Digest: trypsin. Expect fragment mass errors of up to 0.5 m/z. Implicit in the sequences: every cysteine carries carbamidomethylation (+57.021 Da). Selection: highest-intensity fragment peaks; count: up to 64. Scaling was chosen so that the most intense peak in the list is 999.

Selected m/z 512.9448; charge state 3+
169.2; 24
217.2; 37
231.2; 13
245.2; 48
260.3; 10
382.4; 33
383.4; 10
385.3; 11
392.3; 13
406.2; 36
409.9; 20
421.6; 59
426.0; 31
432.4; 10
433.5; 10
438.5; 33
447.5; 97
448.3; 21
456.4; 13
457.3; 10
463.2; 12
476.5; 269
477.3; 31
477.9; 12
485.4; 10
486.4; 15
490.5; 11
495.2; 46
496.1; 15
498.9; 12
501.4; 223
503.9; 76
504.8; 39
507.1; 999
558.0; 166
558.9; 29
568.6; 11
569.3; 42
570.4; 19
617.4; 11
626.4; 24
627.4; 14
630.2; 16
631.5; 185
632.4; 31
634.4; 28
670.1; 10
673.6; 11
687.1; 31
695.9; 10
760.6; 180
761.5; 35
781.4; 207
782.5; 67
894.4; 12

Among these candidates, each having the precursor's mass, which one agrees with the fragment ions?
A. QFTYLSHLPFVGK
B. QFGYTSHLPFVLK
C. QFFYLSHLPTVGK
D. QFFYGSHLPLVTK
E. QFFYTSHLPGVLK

The answer is E. Compare the matched b and y ions: 5 for A, 4 for B, 6 for C, 8 for D and 10 for E.

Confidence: 0.99
Peak annotations:
626.4 y6
382.4 y7 2+
426.0 y8 2+
476.5 y9 2+
558.0 y10 2+
631.5 y11 2+
406.2 b3-NH3
569.3 b4-NH3
447.5 b7-H2O 2+
507.1 prec-H2O 3+
570.4 b4-NH3 isotope